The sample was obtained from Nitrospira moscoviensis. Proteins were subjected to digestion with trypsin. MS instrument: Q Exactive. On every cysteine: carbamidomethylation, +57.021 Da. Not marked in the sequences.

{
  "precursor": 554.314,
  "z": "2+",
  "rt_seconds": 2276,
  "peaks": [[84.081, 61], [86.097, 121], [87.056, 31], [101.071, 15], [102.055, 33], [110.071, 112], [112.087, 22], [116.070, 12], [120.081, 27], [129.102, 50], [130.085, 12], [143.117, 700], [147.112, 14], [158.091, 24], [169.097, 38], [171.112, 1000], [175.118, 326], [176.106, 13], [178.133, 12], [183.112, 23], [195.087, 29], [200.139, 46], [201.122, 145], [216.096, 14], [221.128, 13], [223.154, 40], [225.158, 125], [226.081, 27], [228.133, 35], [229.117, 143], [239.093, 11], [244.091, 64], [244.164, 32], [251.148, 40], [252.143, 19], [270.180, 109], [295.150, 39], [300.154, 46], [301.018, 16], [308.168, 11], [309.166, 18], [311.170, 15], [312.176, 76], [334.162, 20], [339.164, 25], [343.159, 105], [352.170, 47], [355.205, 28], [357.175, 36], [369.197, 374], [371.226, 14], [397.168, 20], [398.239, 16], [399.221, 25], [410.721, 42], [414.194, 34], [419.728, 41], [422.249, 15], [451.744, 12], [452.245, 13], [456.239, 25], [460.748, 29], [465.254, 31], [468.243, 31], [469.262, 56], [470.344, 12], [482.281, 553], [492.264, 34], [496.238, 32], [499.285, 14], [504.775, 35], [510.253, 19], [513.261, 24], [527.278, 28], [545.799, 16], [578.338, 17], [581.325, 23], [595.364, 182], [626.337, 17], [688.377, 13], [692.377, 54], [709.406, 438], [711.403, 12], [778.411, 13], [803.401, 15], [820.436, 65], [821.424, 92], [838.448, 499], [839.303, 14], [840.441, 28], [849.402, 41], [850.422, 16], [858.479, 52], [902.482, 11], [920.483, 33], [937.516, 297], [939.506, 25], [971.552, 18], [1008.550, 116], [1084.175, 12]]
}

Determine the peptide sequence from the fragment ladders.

The precursor, m/z 554.314 with charge state 2+, has neutral mass 1106.613 Da.

y ions in order from the C-terminus, measured from water plus a proton (19.018):
y1 175.118: +156.100 = R
y2 312.176: +137.058 = H
y3 369.197: +57.021 = G
y4 482.281: +113.084 = L/I
y5 595.364: +113.083 = L/I
y6 709.406: +114.042 = N
y7 838.448: +129.042 = E
y8 937.516: +99.068 = V
y9 1008.550: +71.034 = A
What is left from the last y ion to MH+: 99.07 = V

b ladder as read from the N-terminus, with a proton (1.007) as the base:
b2 171.112: +170.105 = possibly A + V, or G + L/I
b3 270.180: +99.068 = V
b4 399.221: +129.041 = E
b5 513.261: +114.040 = N

Peptide: VAVENILGHR | calculated mass: 1106.620 Da. These steps cannot tell L from I.

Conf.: secure
Assignments: 171.112 b2, 143.117 a2, 482.281 y4, 838.448 y7, 709.406 y6, 369.197 y3, 175.118 y1, 937.516 y8, 595.364 y5, 201.122 internal VE-CO, 229.117 internal VE, 86.097 L/I immonium, 1008.550 y9, 110.071 H immonium, 270.180 b3, 343.159 internal VEN, 821.424 y7-NH3, 312.176 y2, 820.436 y7-H2O, 244.091 internal EN, 469.262 y8^2+, 692.377 y6-NH3, 352.170 y3-NH3, 200.139 internal NI-CO, 300.154 internal AVE, 410.721 y7-H2O^2+, 419.728 y7^2+, 295.150 y2-NH3, 357.175 internal ENI, 504.775 y9^2+, 228.133 internal NI, 414.194 internal AVEN, 102.055 E immonium, 920.483 y8-NH3, 496.238 b5-NH3, 87.056 N immonium, 465.254 y4-NH3, 460.748 y8-NH3^2+, 195.087 internal GH, 355.205 y6^2+, 226.081 internal EN-H2O, 399.221 b4, 339.164 internal ENI-H2O, 456.239 internal VENI, 158.091 y1-NH3, 513.261 b5, 112.087 R-NH3 immonium, 578.338 y5-NH3, 398.239 internal NILG, 545.799 parent-NH3^2+, 371.226 a4, 216.096 internal EN-CO, 308.168 internal LGH